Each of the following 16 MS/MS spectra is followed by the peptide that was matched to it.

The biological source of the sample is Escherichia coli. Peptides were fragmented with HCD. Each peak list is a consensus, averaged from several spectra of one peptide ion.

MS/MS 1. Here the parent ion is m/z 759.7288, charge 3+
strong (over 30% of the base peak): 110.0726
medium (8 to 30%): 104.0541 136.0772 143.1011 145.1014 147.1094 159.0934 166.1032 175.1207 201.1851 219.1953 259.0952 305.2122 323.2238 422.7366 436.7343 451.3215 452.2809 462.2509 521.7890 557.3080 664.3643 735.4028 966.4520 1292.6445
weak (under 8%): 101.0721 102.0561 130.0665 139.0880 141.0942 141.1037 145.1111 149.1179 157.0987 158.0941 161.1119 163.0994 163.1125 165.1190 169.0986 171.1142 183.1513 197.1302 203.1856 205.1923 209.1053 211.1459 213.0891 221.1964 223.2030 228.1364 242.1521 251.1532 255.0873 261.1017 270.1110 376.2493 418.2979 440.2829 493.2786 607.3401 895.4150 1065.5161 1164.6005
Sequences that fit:
- [+304.2054]-FPDAHLGAVVAFGNN[+0.9840]TWR	high, 85%
- [+304.2054]-FPDAHLGAVVAFGN[+0.9840]NTWR	very low, 15%
The doubt is over which residue is modified.
Cleavages seen: 12 of 17
Assigned peaks under the best match:
110.0726 → H immonium
158.0941 → y(1)-NH3+
159.0934 → W immonium
171.1142 → internal LG
175.1207 → y(1)+
209.1053 → internal AH
213.0891 → internal PD
228.1364 → internal GAV
242.1521 → internal LGA
251.1532 → internal HL
305.2122 → intact tag
436.7343 → b(5)++
452.2809 → b(1)+
462.2509 → y(3)+
493.2786 → b(6)++
521.7890 → b(7)++
557.3080 → b(8)++
664.3643 → b(3)+
735.4028 → b(4)+
895.4150 → y(7)+
966.4520 → y(8)+
1065.5161 → y(9)+
1164.6005 → y(10)+
1292.6445 → y(12)+

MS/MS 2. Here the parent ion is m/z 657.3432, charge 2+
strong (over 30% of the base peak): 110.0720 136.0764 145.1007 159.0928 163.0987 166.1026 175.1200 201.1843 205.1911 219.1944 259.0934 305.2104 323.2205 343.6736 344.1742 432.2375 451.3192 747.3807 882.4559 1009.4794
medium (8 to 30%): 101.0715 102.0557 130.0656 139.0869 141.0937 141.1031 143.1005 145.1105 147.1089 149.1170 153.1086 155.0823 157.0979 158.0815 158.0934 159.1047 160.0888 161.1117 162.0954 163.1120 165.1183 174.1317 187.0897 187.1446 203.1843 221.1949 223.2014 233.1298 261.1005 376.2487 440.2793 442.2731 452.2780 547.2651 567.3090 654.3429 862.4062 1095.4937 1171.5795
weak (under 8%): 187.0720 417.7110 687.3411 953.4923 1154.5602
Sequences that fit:
- [+304.2054]-FDSIDAWR	very high, 99%
Cleavages seen: 7 of 7
Assigned peaks:
158.0934 → y(1)-NH3+
159.0928 → W immonium
175.1200 → y(1)+
305.2104 → intact tag
344.1742 → y(2)-NH3+
432.2375 → y(3)+
452.2780 → b(1)+
547.2651 → y(4)+
567.3090 → b(2)+
654.3429 → b(3)+
747.3807 → y(6)+
862.4062 → y(7)+
882.4559 → b(5)+
953.4923 → b(6)+

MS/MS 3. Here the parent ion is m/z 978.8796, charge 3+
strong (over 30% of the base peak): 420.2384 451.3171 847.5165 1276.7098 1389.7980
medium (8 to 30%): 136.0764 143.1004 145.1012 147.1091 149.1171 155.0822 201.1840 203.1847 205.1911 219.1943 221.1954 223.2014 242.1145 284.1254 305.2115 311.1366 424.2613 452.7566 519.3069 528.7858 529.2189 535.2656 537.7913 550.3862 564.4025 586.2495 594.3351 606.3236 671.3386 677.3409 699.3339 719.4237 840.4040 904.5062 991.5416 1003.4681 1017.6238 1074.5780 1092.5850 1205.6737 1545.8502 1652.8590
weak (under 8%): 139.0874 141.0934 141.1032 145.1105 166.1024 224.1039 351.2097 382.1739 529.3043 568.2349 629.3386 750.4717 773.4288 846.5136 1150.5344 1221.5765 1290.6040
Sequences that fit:
- [+304.2054]-DVSLQGSTLALPGSSAEGLPGEIK[+304.2054]	very high, 99%
Cleavages seen: 14 of 23
Assigned peaks:
155.0822 → internal PG
224.1039 → internal PGS-H2O
242.1145 → internal PGS
284.1254 → internal PGE
305.2115 → intact tag
420.2384 → b(1)+
424.2613 → y(5)++
451.3171 → y(1)+
519.3069 → b(2)+
529.2189 → internal PGSSAE
564.4025 → y(2)+
719.4237 → b(4)+
750.4717 → y(4)+
773.4288 → y(13)++
904.5062 → b(6)+
991.5416 → b(7)+
1017.6238 → y(7)+
1074.5780 → b(8)-H2O+
1092.5850 → b(8)+
1205.6737 → b(9)+
1276.7098 → b(10)+
1389.7980 → b(11)+
1545.8502 → y(13)+

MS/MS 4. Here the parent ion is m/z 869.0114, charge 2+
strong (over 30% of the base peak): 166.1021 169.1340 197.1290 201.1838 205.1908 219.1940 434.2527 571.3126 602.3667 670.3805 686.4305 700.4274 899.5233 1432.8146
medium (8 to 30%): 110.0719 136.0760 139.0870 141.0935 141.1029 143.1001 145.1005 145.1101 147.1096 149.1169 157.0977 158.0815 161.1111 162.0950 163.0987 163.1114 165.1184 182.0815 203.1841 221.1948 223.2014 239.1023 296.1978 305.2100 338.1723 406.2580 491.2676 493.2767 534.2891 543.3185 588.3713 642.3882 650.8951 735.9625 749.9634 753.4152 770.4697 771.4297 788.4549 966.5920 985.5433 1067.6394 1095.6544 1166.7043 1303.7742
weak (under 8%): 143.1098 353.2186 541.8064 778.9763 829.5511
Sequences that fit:
- [+304.2054]-EHVTK[+304.2054]PVVGY	very high, 99%
Cleavages seen: 9 of 9
Assigned peaks:
110.0719 → H immonium
136.0760 → Y immonium
157.0977 → internal VG
169.1340 → internal PV-CO
182.0815 → y(1)+
197.1290 → internal PV
239.1023 → y(2)+
296.1978 → internal PVV
305.2100 → intact tag
338.1723 → y(3)+
353.2186 → internal PVVG
406.2580 → a(1)+
434.2527 → b(1)+
534.2891 → y(5)+
543.3185 → a(2)+
571.3126 → b(2)+
602.3667 → b(5)++
642.3882 → a(3)+
650.8951 → b(6)++
670.3805 → b(3)+
700.4274 → b(7)++
749.9634 → b(8)++
753.4152 → b(4)-H2O+
771.4297 → b(4)+
966.5920 → y(6)+
1067.6394 → y(7)+
1166.7043 → y(8)+
1303.7742 → y(9)+

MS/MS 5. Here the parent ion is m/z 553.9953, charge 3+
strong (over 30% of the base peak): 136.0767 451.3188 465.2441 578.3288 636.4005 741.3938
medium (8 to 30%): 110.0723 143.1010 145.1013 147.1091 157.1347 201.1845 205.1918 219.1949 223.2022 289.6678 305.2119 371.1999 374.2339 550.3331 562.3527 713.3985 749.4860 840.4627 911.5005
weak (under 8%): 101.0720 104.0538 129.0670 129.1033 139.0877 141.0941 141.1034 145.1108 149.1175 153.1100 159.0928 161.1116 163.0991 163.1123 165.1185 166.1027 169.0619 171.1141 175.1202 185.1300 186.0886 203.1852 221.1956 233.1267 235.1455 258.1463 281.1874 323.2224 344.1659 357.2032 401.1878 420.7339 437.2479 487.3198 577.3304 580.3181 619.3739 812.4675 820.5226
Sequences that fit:
- [+304.2054]-C[+57.0215]IYVAIGQK[+304.2054]	very high, 99%
Cleavages seen: 7 of 8
Assigned peaks:
101.0720 → Q immonium
136.0767 → Y immonium
157.1347 → internal AI-CO
171.1141 → internal VA
185.1300 → internal AI
186.0886 → internal GQ
305.2119 → intact tag
437.2479 → a(1)+
451.3188 → y(1)+
465.2441 → b(1)+
550.3331 → a(2)+
562.3527 → y(2)-NH3+
578.3288 → b(2)+
619.3739 → y(3)-NH3+
636.4005 → y(3)+
713.3985 → a(3)+
741.3938 → b(3)+
749.4860 → y(4)+
812.4675 → a(4)+
820.5226 → y(5)+
840.4627 → b(4)+
911.5005 → b(5)+

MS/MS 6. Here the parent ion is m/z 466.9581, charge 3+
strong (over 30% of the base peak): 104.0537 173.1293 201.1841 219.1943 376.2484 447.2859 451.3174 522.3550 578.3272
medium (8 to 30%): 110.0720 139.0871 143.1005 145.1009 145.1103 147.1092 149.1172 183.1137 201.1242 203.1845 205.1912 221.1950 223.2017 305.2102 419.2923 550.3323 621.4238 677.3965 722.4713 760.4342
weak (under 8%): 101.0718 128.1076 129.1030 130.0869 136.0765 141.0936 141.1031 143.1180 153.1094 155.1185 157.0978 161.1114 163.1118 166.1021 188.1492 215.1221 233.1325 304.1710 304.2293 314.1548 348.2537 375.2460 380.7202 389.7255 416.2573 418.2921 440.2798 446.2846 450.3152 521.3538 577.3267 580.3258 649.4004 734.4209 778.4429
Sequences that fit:
- [+304.2054]-AAMVTVAK[+304.2054]	very high, 99%
Cleavages seen: 7 of 7
Assigned peaks:
104.0537 → M immonium
173.1293 → internal VT-CO
183.1137 → internal VT-H2O
201.1242 → internal VT
305.2102 → intact tag
348.2537 → a(1)+
376.2484 → b(1)+
419.2923 → a(2)+
447.2859 → b(2)+
451.3174 → y(1)+
522.3550 → y(2)+
550.3323 → a(3)+
578.3272 → b(3)+
621.4238 → y(3)+
649.4004 → a(4)+
677.3965 → b(4)+
722.4713 → y(4)+
760.4342 → b(5)-H2O+
778.4429 → b(5)+

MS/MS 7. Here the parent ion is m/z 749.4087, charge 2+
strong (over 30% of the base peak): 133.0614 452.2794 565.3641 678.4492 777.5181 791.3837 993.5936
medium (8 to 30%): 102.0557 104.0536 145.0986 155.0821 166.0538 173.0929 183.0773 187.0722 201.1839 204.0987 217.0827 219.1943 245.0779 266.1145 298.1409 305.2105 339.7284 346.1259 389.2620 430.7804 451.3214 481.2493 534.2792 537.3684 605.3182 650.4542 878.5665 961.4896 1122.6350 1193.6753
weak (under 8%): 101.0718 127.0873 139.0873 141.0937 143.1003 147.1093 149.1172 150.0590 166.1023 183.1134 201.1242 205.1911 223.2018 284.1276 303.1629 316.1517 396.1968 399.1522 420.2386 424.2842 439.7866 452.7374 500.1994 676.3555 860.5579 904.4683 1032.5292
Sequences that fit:
- [+304.2054]-FLIVTDEATAN	very high, 99%
Cleavages seen: 10 of 10
Assigned peaks:
102.0557 → E immonium
133.0614 → y(1)+
145.0986 → internal AT-CO
155.0821 → internal AT-H2O
173.0929 → internal AT
183.1134 → internal VT-H2O
187.0722 → y(2)-NH3+
201.1242 → internal VT
204.0987 → y(2)+
217.0827 → internal TD
245.0779 → internal DE
298.1409 → internal VTD-H2O
305.2105 → intact tag
316.1517 → internal VTD
346.1259 → internal TDE
424.2842 → a(1)+
452.2794 → b(1)+
537.3684 → a(2)+
565.3641 → b(2)+
650.4542 → a(3)+
678.4492 → b(3)+
777.5181 → b(4)+
860.5579 → b(5)-H2O+
878.5665 → b(5)+
993.5936 → b(6)+
1122.6350 → b(7)+
1193.6753 → b(8)+

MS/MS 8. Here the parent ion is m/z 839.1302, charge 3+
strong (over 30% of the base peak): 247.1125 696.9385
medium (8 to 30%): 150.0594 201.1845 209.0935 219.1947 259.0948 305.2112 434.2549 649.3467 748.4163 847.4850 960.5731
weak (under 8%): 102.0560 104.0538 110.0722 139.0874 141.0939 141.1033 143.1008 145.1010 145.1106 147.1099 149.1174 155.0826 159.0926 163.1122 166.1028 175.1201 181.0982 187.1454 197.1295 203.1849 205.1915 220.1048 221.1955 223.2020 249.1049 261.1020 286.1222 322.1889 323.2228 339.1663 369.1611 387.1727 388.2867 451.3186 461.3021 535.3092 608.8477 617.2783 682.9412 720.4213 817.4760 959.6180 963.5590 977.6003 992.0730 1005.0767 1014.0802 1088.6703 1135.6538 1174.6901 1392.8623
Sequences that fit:
- [+304.2054]-ETNVVLK[+304.2054]PGMTFTIEPM	very high, 99%
Cleavages seen: 11 of 16
Assigned peaks:
102.0560 → E immonium
104.0538 → M immonium
150.0594 → y(1)+
155.0826 → internal PG
247.1125 → y(2)+
286.1222 → internal PGM
305.2112 → intact tag
387.1727 → internal PGMT
434.2549 → b(1)+
535.3092 → b(2)+
649.3467 → b(3)+
696.9385 → b(7)++
720.4213 → a(4)+
748.4163 → b(4)+
847.4850 → b(5)+
960.5731 → b(6)+
963.5590 → b(12)++
1005.0767 → b(13)-H2O++
1014.0802 → b(13)++
1392.8623 → b(7)+

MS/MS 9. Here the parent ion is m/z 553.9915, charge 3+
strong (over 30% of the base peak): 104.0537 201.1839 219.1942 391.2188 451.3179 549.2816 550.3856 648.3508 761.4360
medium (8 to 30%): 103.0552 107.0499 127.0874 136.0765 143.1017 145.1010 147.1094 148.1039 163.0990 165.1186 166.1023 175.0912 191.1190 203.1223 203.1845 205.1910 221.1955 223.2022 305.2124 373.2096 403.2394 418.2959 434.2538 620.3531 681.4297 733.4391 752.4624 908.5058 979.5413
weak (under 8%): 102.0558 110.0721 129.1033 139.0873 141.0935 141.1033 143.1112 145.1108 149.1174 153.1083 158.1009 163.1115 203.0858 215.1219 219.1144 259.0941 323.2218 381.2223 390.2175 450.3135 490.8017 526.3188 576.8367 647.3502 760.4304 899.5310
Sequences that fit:
- [+304.2054]-EDVLFAMVK[+304.2054]	very high, 99%
Cleavages seen: 8 of 8
Assigned peaks:
102.0558 → E immonium
104.0537 → M immonium
175.0912 → internal AM-CO
191.1190 → internal FA-CO
203.0858 → internal AM
219.1144 → internal FA
305.2124 → intact tag
434.2538 → b(1)+
451.3179 → y(1)+
549.2816 → b(2)+
550.3856 → y(2)+
620.3531 → a(3)+
648.3508 → b(3)+
681.4297 → y(3)+
733.4391 → a(4)+
752.4624 → y(4)+
761.4360 → b(4)+
899.5310 → y(5)+
908.5058 → b(5)+
979.5413 → b(6)+

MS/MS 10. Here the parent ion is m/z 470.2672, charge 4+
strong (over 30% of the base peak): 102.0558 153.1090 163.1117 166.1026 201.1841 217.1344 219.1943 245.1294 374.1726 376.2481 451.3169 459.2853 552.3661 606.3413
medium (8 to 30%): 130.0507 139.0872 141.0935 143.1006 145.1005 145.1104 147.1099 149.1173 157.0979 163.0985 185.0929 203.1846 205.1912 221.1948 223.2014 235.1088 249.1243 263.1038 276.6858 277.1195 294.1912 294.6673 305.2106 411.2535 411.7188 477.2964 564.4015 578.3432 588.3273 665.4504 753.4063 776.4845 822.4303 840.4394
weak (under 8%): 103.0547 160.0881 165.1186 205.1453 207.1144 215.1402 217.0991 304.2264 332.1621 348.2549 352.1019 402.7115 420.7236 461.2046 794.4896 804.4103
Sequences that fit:
- [+304.2054]-ATEFSPFELTK[+304.2054]	very high, 99%
Cleavages seen: 9 of 10
Assigned peaks:
102.0558 → E immonium
276.6858 → y(2)++
305.2106 → intact tag
332.1621 → internal FSP
348.2549 → a(1)+
374.1726 → internal PFE
376.2481 → b(1)+
451.3169 → y(1)+
459.2853 → b(2)-H2O+
461.2046 → internal EFSP
477.2964 → b(2)+
552.3661 → y(2)+
578.3432 → a(3)+
588.3273 → b(3)-H2O+
606.3413 → b(3)+
665.4504 → y(3)+
753.4063 → b(4)+
776.4845 → y(4)-H2O+
794.4896 → y(4)+
822.4303 → b(5)-H2O+
840.4394 → b(5)+

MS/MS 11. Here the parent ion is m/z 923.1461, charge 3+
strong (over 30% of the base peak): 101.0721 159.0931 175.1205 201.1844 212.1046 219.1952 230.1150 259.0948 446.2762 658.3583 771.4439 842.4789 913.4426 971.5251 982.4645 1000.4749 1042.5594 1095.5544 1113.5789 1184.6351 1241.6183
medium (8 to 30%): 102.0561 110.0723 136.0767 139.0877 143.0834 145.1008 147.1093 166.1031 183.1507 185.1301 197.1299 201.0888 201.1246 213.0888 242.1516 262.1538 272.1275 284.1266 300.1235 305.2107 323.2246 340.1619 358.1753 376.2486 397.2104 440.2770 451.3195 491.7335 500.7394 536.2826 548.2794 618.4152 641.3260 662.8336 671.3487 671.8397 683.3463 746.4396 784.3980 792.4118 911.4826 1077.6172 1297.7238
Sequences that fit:
- [+304.2054]-AC[+57.0215]FTESIQTQIAAAEALPDAISR	very high, 99%
Cleavages seen: 18 of 22
Assigned peaks:
101.0721 → Q immonium
102.0561 → E immonium
143.0834 → internal AA
175.1205 → y(1)+
185.1301 → internal IA
201.0888 → internal AE
201.1246 → internal SI
212.1046 → internal QT-H2O
213.0888 → internal PD
230.1150 → internal QT
242.1516 → internal IQ
262.1538 → y(2)+
272.1275 → internal AAE
284.1266 → internal PDA
305.2107 → intact tag
340.1619 → internal QTQ-H2O
358.1753 → internal QTQ
376.2486 → b(1)+
397.2104 → internal ALPD
446.2762 → y(4)+
536.2826 → b(2)+
641.3260 → y(6)-NH3+
658.3583 → y(6)+
683.3463 → b(3)+
771.4439 → y(7)+
784.3980 → b(4)+
842.4789 → y(8)+
913.4426 → b(5)+
971.5251 → y(9)+
982.4645 → b(6)-H2O+
1000.4749 → b(6)+
1042.5594 → y(10)+
1095.5544 → b(7)-H2O+
1113.5789 → b(7)+
1184.6351 → y(12)+
1241.6183 → b(8)+
1297.7238 → y(13)+

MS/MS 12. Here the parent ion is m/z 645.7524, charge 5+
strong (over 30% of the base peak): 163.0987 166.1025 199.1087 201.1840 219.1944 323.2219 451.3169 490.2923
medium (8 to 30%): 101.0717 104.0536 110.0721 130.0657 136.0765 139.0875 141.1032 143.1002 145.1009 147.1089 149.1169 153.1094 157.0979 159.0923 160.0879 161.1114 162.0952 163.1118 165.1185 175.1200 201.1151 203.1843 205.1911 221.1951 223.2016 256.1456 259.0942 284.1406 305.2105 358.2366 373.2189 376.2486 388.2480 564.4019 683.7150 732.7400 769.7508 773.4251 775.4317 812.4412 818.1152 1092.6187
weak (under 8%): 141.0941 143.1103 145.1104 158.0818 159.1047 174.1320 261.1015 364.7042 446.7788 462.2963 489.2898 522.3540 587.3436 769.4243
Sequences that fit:
- [+304.2054]-ANPWQQFAETHNK[+304.2054]GDRVEGK[+304.2054]	high, 90%
Cleavages seen: 9 of 19
Assigned peaks:
101.0717 → Q immonium
110.0721 → H immonium
159.0923 → W immonium
305.2105 → intact tag
376.2486 → b(1)+
446.7788 → y(5)++
451.3169 → y(1)+
462.2963 → a(2)+
490.2923 → b(2)+
587.3436 → b(3)+
683.7150 → y(13)+++
732.7400 → y(14)+++
773.4251 → b(4)+
775.4317 → y(15)+++
818.1152 → y(16)+++

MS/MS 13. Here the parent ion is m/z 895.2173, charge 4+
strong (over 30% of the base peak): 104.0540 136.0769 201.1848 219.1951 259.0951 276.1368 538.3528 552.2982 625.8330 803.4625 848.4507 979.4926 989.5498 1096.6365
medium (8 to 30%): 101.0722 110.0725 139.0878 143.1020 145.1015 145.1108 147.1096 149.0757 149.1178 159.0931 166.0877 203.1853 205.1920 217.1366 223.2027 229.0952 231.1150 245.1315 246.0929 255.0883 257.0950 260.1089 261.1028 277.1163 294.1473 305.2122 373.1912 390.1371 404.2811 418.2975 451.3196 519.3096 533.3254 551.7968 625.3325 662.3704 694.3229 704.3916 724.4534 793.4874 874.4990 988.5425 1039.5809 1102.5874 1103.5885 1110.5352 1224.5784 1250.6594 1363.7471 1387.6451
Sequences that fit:
- [+304.2054]-IDEWMMNYLTEFDGK[+304.2054]PFQSVSK[+304.2054]	very high, 99%
Cleavages seen: 14 of 21
Assigned peaks:
101.0722 → Q immonium
104.0540 → M immonium
136.0769 → Y immonium
159.0931 → W immonium
305.2122 → intact tag
373.1912 → internal PFQ
418.2975 → b(1)+
451.3196 → y(1)+
533.3254 → b(2)+
538.3528 → y(2)+
662.3704 → b(3)+
724.4534 → y(4)+
793.4874 → y(9)++
848.4507 → b(4)+
979.4926 → b(5)+
1039.5809 → y(13)++
1096.6365 → y(7)+
1110.5352 → b(6)+
1224.5784 → b(7)+
1387.6451 → b(8)+

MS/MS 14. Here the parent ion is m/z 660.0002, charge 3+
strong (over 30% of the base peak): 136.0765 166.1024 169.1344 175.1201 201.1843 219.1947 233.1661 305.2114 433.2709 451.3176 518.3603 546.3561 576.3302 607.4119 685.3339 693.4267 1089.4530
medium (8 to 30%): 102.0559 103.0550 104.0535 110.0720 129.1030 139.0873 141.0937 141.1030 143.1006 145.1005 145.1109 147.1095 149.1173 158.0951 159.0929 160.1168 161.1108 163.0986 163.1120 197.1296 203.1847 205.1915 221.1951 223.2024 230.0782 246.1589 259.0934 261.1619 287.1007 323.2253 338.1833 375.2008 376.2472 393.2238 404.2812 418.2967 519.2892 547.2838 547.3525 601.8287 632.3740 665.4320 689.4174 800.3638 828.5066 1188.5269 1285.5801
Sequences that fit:
- [+304.2054]-AGLFPVSSDDYEAFR	very high, 99%
Cleavages seen: 10 of 14
Assigned peaks:
102.0559 → E immonium
136.0765 → Y immonium
158.0951 → y(1)-NH3+
175.1201 → y(1)+
305.2114 → intact tag
376.2472 → b(1)+
393.2238 → y(3)+
433.2709 → b(2)+
518.3603 → a(3)+
546.3561 → b(3)+
547.3525 → b(3)+ isotope
665.4320 → a(4)+
685.3339 → y(5)+
693.4267 → b(4)+
800.3638 → y(6)+
1089.4530 → y(9)+
1188.5269 → y(10)+
1285.5801 → y(11)+

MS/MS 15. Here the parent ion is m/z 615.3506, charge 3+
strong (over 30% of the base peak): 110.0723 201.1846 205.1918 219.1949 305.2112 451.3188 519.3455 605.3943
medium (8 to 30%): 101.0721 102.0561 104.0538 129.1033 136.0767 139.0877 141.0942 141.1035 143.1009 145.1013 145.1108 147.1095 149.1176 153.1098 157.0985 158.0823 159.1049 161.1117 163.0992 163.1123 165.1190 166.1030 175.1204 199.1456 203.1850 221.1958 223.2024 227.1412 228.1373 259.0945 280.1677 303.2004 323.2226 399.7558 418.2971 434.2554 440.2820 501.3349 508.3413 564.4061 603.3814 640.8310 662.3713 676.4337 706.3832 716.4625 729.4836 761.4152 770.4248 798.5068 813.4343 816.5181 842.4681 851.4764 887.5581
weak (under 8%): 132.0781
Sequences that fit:
- [+304.2054]-ELDREFGELK[+304.2054]	high, 90%
Cleavages seen: 4 of 9
Assigned peaks:
102.0561 → E immonium
305.2112 → intact tag
434.2554 → b(1)+
451.3188 → y(1)+
519.3455 → a(2)+
564.4061 → y(2)+
640.8310 → b(8)++
662.3713 → b(3)+
676.4337 → y(3)-NH3+

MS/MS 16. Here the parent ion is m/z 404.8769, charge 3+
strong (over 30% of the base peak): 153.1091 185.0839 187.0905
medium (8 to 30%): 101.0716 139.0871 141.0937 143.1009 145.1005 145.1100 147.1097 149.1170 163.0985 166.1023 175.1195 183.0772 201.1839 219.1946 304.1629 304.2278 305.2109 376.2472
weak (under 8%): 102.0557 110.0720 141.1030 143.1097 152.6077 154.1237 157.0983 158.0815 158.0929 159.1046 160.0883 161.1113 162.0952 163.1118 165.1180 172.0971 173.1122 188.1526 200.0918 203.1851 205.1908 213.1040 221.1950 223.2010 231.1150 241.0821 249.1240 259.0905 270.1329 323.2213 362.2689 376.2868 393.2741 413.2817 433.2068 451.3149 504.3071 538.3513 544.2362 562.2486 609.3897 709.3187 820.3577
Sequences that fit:
- [+304.2054]-AQFEEER	high, 90%
Cleavages seen: 6 of 6
Assigned peaks:
101.0716 → Q immonium
102.0557 → E immonium
158.0929 → y(1)-NH3+
175.1195 → y(1)+
304.1629 → y(2)+
305.2109 → intact tag
376.2472 → b(1)+
433.2068 → y(3)+
504.3071 → b(2)+
544.2362 → y(4)-H2O+
562.2486 → y(4)+
709.3187 → y(5)+
820.3577 → y(6)-NH3+